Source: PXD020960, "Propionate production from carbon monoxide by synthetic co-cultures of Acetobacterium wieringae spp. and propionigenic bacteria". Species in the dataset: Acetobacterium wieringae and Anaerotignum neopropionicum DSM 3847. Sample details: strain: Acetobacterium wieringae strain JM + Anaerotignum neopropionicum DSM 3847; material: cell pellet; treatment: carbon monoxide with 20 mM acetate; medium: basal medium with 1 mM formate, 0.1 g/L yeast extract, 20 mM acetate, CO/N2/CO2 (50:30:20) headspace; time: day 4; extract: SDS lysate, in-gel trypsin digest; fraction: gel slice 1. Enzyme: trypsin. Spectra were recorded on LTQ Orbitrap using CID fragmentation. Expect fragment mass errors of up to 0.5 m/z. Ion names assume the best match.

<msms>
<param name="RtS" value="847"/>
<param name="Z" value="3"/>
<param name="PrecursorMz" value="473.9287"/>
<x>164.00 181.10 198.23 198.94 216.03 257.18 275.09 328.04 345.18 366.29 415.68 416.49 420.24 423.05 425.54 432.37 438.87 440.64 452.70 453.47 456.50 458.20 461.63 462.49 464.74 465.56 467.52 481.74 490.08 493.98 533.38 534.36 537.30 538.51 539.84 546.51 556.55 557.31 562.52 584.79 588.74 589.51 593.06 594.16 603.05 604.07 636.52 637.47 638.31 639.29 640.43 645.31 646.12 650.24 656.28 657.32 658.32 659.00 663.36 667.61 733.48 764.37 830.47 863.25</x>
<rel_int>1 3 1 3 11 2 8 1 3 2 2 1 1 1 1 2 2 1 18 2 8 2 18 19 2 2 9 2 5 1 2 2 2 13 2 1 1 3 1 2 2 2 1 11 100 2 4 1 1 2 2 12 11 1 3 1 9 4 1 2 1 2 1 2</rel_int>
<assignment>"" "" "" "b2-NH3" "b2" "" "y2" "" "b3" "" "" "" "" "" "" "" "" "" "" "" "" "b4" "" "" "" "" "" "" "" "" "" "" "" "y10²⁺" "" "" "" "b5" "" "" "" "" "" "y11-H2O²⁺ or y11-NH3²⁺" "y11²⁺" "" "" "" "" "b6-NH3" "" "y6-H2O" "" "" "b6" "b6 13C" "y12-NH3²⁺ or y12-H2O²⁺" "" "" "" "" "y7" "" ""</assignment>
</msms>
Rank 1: SQEIVVTTTADKK 0.99
Theoretical neutral mass: 1418.7617 Da
Share of listed intensity explained: 53%
Backbone bonds with an ion: 6 of 12
From protein: Phenylalanine--tRNA ligase beta subunit (pheT, A0ABY6HKW3)
Neutral mass: 1418.764 Da